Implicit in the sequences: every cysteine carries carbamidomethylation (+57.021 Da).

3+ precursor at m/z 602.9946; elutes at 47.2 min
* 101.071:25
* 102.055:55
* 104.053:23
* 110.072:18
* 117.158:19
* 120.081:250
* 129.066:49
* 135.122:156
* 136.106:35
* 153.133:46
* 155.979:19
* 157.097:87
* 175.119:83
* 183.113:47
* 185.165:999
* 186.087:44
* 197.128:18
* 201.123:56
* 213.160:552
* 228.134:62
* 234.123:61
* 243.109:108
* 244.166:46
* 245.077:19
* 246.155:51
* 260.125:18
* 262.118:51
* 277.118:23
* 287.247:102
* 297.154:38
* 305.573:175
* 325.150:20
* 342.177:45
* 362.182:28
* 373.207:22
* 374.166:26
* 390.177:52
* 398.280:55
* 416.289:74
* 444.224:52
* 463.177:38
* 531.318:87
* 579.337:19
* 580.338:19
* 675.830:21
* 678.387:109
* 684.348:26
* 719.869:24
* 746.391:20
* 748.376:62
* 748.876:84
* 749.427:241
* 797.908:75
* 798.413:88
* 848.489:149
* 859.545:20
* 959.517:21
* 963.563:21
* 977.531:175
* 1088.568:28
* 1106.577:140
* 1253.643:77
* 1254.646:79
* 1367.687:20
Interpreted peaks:
- 153.133: y_1 +K[Label:13C(6)]
- 287.247: y_2 +K[Label:13C(6)]
- 416.289: y_3 +E
- 531.318: y_4 +D
- 678.387: y_5 +F
- 749.427: y_6 +A
- 848.489: y_7 +V
- 977.531: y_8 +E
- 1106.577: y_9 +E
- 1253.643: y_10 +F
- 1367.687: y_11 +N
- 684.348: y_11(2+)
- 719.869: y_12(2+) +A
- 748.376: y_13(2+) +G
- 797.908: y_14(2+) +V
- 213.160: b_2 +VL
- 135.122: y_1-18
- 136.106: y_1-17
- 398.280: y_3-18
- 1088.568: y_9-18
- 675.830: y_11-17(2+)
- 185.165: a_2
- 101.071: int GA-28
- 129.066: int GA
- 157.097: int VG
- 186.087: int AN
- 228.134: int VGA
- 234.123: int NF-28
- 243.109: int GAN
- 245.077: int DE
- 262.118: int NF
- 277.118: int FE
- 342.177: int VGAN
- 390.177: int GANF
- 463.177: int AFDE
- 102.055: imm E
- 120.081: imm F
- 748.876: y_13(2+) M+1
- 798.413: y_14(2+) M+1
- 1254.646: y_10 M+1
Possible identities:
#1 VLVGANFEEVAFDEK[Label:13C(6)]K[Label:13C(6)] (near certain)
Mods: a heavy SILAC label on K15 and a heavy SILAC label on K16; Calculated monoisotopic mass: 1805.9602 Da; Precursor error: +1.0 ppm; Share of listed intensity explained: 84%; Order taken from the database: V1-L2

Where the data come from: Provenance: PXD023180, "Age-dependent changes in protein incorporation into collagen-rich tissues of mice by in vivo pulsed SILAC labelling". Origin (species): Mus musculus. Sample details: treatment: pulsed SILAC heavy lysine diet. For digestion, trypsin was used. Acquired with HCD fragmentation.